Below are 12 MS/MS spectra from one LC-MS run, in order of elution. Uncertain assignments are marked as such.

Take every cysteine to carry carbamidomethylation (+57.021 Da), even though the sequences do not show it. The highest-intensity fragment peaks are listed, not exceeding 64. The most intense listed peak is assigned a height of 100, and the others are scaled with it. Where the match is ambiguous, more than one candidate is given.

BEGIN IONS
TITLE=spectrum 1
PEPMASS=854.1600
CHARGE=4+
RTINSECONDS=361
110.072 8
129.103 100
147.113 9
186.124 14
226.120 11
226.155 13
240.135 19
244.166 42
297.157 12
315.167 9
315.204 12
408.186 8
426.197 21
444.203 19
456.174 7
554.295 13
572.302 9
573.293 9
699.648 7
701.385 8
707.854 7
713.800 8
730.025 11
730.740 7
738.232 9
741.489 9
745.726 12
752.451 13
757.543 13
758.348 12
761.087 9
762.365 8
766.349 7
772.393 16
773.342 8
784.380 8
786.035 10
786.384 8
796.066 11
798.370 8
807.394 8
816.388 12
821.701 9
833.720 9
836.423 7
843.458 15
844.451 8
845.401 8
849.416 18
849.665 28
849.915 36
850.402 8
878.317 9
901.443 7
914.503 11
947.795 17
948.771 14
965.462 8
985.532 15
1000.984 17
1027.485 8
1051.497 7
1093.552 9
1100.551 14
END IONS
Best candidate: EGKEKPDQ(deam)DAEGKAEEKEGEKDAAAAKEEAPK [0.60]; else EGKEKPDQDAEGKAEEKEGEKDAAAAKEEAPK isolated at M+1 [0.40]
The 1 Da shift has two readings: isotope or deamidation.
Protein's organism: Homo sapiens
Peak annotations, taking the likeliest candidate:
129.10  y1-H2O+
147.11  y1+
186.12  internal-GK
226.16  y2-H2O+
244.17  y2+
297.16  b3-H2O+
315.17  b3+
315.20  y3+
426.20  b4-H2O+
444.20  b4+
554.30  b5-H2O+
572.30  b5+
573.29  y5+
701.39  y6+
707.85  y14++
772.39  y15++
784.38  b7+
796.07  y23+++
798.37  b15-H2O++
836.42  y16++
843.46  y8+
849.67  precursor-H2O++++
849.92  precursor-NH3++++
914.50  y9+
947.80  b27+++
965.46  y18++
985.53  y10+
1000.98  y19++
1093.55  y21++
1100.55  y11+

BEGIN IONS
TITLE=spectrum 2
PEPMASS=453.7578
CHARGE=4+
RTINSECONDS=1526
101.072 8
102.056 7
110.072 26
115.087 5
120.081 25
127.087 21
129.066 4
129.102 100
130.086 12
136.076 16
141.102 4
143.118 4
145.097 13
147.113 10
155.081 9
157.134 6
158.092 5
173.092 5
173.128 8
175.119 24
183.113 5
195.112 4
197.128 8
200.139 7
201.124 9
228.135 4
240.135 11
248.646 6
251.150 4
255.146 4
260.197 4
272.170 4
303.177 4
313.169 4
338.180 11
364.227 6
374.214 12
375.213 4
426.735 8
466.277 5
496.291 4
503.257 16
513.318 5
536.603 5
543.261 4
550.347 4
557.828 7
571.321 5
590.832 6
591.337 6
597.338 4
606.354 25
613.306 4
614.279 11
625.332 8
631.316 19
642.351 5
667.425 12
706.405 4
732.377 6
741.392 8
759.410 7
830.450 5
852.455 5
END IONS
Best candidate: KLRDEINLAKQEAQR [0.99]
Theoretical neutral mass: 1811.0013 Da
Protein's organism: Homo sapiens
Peak annotations:
101.07  imm. Q
102.06  imm. E
158.09  y1-NH3+
175.12  y1+
248.65  b4-NH3++
303.18  y2+
313.17  b5-NH3++
374.21  y3+
426.74  b7-NH3++
496.29  b4-NH3+
503.26  y4+
513.32  b4+
613.31  y5-H2O+
625.33  b5-NH3+
631.32  y5+
642.35  b5+
741.39  y6-H2O+
759.41  y6+
830.45  y7+
852.46  b7-NH3+

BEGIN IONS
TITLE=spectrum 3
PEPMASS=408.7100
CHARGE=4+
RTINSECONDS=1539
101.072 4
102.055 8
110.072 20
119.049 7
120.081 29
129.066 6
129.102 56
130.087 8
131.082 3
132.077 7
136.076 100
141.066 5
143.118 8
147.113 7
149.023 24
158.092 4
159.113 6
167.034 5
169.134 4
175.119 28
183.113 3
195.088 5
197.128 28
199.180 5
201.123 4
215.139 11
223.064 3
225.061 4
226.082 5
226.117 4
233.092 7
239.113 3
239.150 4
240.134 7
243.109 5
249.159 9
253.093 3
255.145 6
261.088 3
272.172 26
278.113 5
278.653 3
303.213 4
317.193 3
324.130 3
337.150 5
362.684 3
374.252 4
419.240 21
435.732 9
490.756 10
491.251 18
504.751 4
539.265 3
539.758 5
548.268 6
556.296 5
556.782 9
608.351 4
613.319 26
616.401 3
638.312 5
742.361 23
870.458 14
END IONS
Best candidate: ELIYN(deam)QKEGHFPR [0.35]; else ELIYNQKEGHFPR isolated at M+1 [0.35]; else ELIYNQ(deam)KEGHFPR [0.25]
Peak annotations, taking the likeliest candidate:
101.07  imm. Q
102.06  a1+
110.07  imm. H
120.08  imm. F
136.08  imm. Y
158.09  y1-NH3+
175.12  y1+
195.09  internal-GH
215.14  a2+
255.15  y2-NH3+
272.17  y2+
278.65  y4++
324.13  internal-EGH
419.24  y3+
435.73  y7++
490.76  y8-H2O++
491.25  y8-NH3++
548.27  y9-H2O++
556.30  y4+
613.32  y5+
742.36  y6+
870.46  y7+

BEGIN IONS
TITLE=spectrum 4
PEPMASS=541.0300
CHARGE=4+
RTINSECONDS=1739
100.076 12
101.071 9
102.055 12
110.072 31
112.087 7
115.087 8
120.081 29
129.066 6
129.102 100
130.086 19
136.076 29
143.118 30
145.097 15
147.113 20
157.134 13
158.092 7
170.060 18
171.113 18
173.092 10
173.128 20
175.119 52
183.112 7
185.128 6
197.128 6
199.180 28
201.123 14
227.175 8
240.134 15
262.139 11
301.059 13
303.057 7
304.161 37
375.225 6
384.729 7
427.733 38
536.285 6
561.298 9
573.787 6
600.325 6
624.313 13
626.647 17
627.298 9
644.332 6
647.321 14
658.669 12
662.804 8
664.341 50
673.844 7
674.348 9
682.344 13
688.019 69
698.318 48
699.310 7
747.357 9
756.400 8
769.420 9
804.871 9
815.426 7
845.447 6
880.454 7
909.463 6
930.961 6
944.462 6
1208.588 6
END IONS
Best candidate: VAILRDAEFYEHRKEER [0.90]
Theoretical neutral mass: 2160.1076 Da
Protein's organism: Homo sapiens
Peak annotations:
102.06  imm. E
110.07  imm. H
112.09  imm. R-NH3
120.08  imm. F
136.08  imm. Y
143.12  a2+
157.13  internal-AI-CO
158.09  y1-NH3+
171.11  b2+
175.12  y1+
185.13  internal-AI
199.18  internal-IL-CO
227.18  internal-IL
304.16  y2+
427.73  y6++
561.30  y4+
573.79  y8++
626.65  y14+++
647.32  y9++
664.34  y15+++
688.02  y16+++
747.36  y11++
804.87  y12++

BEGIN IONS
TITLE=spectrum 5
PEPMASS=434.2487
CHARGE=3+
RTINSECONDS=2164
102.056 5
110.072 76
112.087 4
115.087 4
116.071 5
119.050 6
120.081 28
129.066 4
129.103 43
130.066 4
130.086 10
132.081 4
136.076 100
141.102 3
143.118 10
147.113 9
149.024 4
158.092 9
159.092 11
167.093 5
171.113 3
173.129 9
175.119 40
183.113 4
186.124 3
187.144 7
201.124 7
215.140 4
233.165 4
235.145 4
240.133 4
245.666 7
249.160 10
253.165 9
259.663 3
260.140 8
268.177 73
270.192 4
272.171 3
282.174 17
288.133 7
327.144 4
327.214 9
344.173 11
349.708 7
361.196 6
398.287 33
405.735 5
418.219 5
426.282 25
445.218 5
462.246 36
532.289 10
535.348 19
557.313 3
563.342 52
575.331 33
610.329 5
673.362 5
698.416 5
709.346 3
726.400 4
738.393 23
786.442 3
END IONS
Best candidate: LRGVHYITWR [0.99]
Theoretical neutral mass: 1299.7200 Da
Protein's organism: Homo sapiens
Peak annotations:
110.07  imm. H
112.09  imm. R-NH3
136.08  imm. Y
158.09  y1-NH3+
159.09  imm. W
175.12  y1+
187.14  internal-IT-CO
215.14  internal-IT
253.17  b2-NH3+
260.14  internal-TW-CO
270.19  b2+
282.17  b5++
288.13  internal-TW
327.21  b3+
344.17  y2-NH3+
361.20  y2+
398.29  a4+
426.28  b4+
445.22  y3-NH3+
462.25  y3+
535.35  a5+
563.34  b5+
575.33  y4+
726.40  b6+
738.39  y5+

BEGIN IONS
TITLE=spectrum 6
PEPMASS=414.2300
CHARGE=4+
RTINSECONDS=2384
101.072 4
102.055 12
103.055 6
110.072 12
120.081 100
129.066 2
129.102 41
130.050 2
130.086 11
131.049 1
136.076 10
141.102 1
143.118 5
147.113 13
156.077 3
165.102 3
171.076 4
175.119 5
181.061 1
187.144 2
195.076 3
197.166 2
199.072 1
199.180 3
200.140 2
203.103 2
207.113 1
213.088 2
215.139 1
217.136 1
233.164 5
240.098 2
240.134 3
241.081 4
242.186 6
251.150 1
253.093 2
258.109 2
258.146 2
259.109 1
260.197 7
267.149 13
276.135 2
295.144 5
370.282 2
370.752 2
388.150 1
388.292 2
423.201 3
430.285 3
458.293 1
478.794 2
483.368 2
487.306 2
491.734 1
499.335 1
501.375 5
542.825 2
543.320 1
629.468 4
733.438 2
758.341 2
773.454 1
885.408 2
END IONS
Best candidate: FFQEENTEKLKLK [0.90]
Theoretical neutral mass: 1652.8774 Da
Protein's organism: Homo sapiens
Peak annotations:
101.07  imm. Q
102.06  imm. E
120.08  imm. F
129.10  y1-H2O+
130.09  y1-NH3+
147.11  y1+
240.10  internal-QE-H2O
240.13  internal-EK-H2O
242.19  y2-H2O+
258.11  internal-QE
258.15  internal-EK
260.20  y2+
267.15  a2+
276.14  internal-FQ
295.14  b2+
370.28  y3-H2O+
370.75  y6-H2O++
388.29  y3+
423.20  b3+
430.29  y7++
478.79  y8-NH3++
483.37  y4-H2O+
487.31  y8++
501.38  y4+
542.83  y9-H2O++
629.47  y5+

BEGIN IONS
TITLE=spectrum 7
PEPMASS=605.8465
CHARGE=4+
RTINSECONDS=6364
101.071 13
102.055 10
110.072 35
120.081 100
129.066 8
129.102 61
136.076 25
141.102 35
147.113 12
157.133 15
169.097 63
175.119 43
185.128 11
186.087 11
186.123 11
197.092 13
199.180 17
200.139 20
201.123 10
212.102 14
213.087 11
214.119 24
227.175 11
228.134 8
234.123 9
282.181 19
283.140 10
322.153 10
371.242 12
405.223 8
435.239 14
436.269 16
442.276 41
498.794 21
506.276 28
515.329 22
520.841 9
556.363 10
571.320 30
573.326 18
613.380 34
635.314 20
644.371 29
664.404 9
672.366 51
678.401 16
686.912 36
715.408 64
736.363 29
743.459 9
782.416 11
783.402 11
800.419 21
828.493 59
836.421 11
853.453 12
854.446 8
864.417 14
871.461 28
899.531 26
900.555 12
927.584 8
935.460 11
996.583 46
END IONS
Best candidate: KGLHHKILLANFLAQTEALM(ox)R [0.99]
Theoretical neutral mass: 2419.3522 Da
Protein's organism: Homo sapiens
Peak annotations:
101.07  imm. Q
102.06  imm. E
110.07  imm. H
120.08  imm. F
141.10  b3-H2O++
157.13  internal-LA-CO
169.10  b2-NH3+
175.12  y1+
185.13  internal-LA
186.09  internal-AN
186.12  b2+
199.18  internal-IL-CO
227.18  internal-IL
282.18  b3-NH3+
322.15  y2+
371.24  b10+++
435.24  y3+
436.27  b4+
442.28  y4-CH4SO+
506.28  y4+
520.84  b9++
556.36  b10++
571.32  y5-CH4SO+
573.33  b5+
613.38  b11++
635.31  y5+
672.37  y6-CH4SO+
678.40  b12-NH3++
686.91  b12++
736.36  y6+
743.46  b13++
864.42  y7+
871.46  y8-CH4SO+
927.58  b8+
935.46  y8+

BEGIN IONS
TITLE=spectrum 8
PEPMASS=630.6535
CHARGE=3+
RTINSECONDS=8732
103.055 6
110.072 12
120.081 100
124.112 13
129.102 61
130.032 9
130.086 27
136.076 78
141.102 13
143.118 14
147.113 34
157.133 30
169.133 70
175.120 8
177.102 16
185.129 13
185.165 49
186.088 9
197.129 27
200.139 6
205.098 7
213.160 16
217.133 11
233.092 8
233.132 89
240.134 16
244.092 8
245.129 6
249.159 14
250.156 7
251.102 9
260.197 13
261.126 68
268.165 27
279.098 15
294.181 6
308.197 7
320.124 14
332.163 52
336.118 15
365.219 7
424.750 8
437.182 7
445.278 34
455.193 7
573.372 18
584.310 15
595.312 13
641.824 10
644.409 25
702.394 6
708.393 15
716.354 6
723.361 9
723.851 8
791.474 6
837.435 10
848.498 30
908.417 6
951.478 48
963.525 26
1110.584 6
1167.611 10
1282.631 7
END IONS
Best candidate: M(ox)LAIYDGFDGFAKGQIK [0.99]
Theoretical neutral mass: 1888.9393 Da
Protein's organism: Homo sapiens
Peak annotations:
120.08  imm. F
129.10  y1-H2O+
130.09  y1-NH3+
136.08  imm. Y
147.11  y1+
157.13  internal-LA-CO
177.10  internal-GF-CO
185.13  internal-LA
186.09  internal-GQ
197.13  b2-CH4SO+
200.14  internal-AK
205.10  internal-GF
233.13  a2+
251.10  internal-YD-CO
260.20  y2+
261.13  b2+
268.17  b3-CH4SO+
279.10  internal-YD
320.12  internal-DGF
332.16  b3+
336.12  internal-YDG
424.75  y8++
445.28  y4+
573.37  y5+
584.31  y11++
641.82  y12++
644.41  y6+
723.36  y13++
791.47  y7+
848.50  y8+
963.53  y9+
1110.58  y10+
1167.61  y11+
1282.63  y12+

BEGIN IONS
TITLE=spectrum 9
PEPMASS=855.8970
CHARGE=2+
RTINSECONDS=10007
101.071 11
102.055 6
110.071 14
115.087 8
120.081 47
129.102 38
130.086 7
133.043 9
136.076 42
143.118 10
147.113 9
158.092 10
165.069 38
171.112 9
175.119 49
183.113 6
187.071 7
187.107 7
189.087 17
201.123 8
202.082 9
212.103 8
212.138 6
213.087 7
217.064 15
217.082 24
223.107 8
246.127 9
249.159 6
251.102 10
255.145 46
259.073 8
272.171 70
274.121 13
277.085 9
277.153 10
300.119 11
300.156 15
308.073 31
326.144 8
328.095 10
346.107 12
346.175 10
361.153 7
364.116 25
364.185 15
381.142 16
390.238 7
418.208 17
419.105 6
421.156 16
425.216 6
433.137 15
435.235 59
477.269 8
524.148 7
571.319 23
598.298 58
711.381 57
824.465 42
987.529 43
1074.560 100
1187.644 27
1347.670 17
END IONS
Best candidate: SEM(ox)CLSYLLYYPR [0.99]
Theoretical neutral mass: 1709.7793 Da
Protein's organism: Homo sapiens
Peak annotations:
102.06  imm. E
133.04  imm. C(cam)
136.08  imm. Y
158.09  y1-NH3+
175.12  y1+
183.11  internal-LS-H2O
189.09  a2+
201.12  internal-LS
217.08  b2+
223.11  internal-SY-CO
246.13  internal-CL-CO
249.16  internal-YL-CO
251.10  internal-SY
255.15  y2-NH3+
259.07  internal-EM(ox)-H2O
272.17  y2+
274.12  internal-CL
277.09  internal-EM(ox)
277.15  internal-YL
300.12  b3-CH4SO+
308.07  internal-M(ox)C
346.11  b3-H2O+
346.18  internal-LSY-H2O
361.15  internal-CLS
364.12  b3+
364.19  internal-LSY
390.24  internal-YLL
418.21  y3-NH3+
421.16  internal-M(ox)CL
435.24  y3+
477.27  internal-LSYL
524.15  b4+
598.30  y4+
711.38  y5+
824.47  y6+
987.53  y7+
1074.56  y8+
1187.64  y9+
1347.67  y10+

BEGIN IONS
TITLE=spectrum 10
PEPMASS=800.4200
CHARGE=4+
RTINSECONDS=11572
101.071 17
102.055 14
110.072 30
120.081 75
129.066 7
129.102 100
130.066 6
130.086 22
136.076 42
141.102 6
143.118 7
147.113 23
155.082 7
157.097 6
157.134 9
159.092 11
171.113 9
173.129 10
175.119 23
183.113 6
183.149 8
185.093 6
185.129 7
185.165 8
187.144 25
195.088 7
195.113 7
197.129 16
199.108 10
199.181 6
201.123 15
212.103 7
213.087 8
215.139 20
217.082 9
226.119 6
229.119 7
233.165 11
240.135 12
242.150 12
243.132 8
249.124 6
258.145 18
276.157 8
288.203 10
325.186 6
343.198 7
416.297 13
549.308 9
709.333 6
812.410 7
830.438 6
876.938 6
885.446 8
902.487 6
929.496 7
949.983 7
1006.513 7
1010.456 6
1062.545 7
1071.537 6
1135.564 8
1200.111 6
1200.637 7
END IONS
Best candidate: KSEIQTLKEEIEQSLTKRDEFEFLEK isolated at M+1 [0.90]
Theoretical neutral mass: 3196.6503 Da
Protein's organism: Homo sapiens
Peak annotations:
101.07  imm. Q
102.06  imm. E
120.08  imm. F
129.10  y1-H2O+
130.07  y2-NH3++
130.09  y1-NH3+
147.11  y1+
199.11  b2-NH3+
258.15  y2-H2O+
276.16  y2+
325.19  internal-IQT-H2O
343.20  internal-IQT
812.41  y6+
876.94  y14-NH3++
885.45  y14++
929.50  b16++
949.98  y15++
1006.51  y16++
1062.55  y17-NH3++
1135.56  y18++

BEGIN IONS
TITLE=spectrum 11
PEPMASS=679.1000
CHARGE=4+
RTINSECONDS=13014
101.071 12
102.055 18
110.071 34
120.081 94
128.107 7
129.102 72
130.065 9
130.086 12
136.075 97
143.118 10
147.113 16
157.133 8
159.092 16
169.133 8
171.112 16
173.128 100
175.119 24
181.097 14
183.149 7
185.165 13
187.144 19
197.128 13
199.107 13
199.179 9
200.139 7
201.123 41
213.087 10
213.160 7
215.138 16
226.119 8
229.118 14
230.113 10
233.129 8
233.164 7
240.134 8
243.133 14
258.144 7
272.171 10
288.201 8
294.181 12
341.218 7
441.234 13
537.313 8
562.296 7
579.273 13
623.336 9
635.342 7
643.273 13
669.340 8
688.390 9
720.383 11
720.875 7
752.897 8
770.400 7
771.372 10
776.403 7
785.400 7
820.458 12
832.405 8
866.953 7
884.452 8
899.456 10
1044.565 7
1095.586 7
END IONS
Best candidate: SIYPTLEIDIEGELQKLKGYM(ox)EK [0.90]
Theoretical neutral mass: 2712.3932 Da
Protein's organism: Homo sapiens
Peak annotations:
101.07  imm. Q
102.06  imm. E
129.10  y1-H2O+
130.09  y1-NH3+
136.08  imm. Y
147.11  y1+
173.13  a2+
201.12  b2+
258.14  y2-H2O+
441.23  internal-PTLE
562.30  b5+
579.27  y5-CH4SO+
643.27  y5+
669.34  internal-PTLEID
720.38  y12++
771.37  y6+
776.40  y13-NH3++
820.46  y7-CH4SO+
884.45  y7+

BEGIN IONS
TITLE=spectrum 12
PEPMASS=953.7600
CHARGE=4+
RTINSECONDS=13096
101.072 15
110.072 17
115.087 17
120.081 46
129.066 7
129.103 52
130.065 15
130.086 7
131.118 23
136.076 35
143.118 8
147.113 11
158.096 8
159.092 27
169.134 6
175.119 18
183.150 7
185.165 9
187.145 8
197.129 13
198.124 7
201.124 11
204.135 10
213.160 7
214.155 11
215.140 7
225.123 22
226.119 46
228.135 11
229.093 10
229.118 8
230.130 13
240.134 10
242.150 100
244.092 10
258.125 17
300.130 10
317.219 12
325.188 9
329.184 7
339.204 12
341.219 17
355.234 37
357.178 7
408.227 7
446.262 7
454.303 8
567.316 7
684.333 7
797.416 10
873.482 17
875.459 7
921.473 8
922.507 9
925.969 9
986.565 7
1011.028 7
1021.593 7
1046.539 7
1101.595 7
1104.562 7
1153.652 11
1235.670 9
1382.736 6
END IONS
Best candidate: LQLVQLSKENPQ(deam)LLDAGITGYFFFQEKEKELGK [0.50]; else LQLVQLSKENPQLLDAGITGYFFFQEKEKELGK isolated at M+1 [0.20]; else LQLVQLSKEN(deam)PQLLDAGITGYFFFQEKEKELGK [0.10]
Protein's organism: Homo sapiens
Peak annotations, taking the likeliest candidate:
101.07  imm. Q
120.08  imm. F
129.10  y1-H2O+
130.09  y1-NH3+
136.08  imm. Y
147.11  y1+
204.14  y2+
214.16  a2+
225.12  b2-NH3+
242.15  b2+
244.09  internal-DAG
317.22  y3+
329.18  internal-QLS
341.22  internal-QLV
355.23  b3+
357.18  internal-LDAG
446.26  y4+
454.30  b4+
925.97  y15++
1011.03  y17++
1046.54  y18++
1153.65  b10+
1235.67  y10+
1382.74  y11+

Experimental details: The sample under study is from Homo sapiens. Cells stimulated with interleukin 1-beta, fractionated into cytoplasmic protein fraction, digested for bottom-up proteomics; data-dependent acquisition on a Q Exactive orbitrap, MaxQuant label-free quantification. Experimental condition: material: primary fibroblasts; treatment: interleukin 1-beta; extract: cytoplasmic fraction; method: Q Exactive, data-dependent, label-free. Proteins were subjected to digestion with trypsin. Peptide fragmentation: HCD.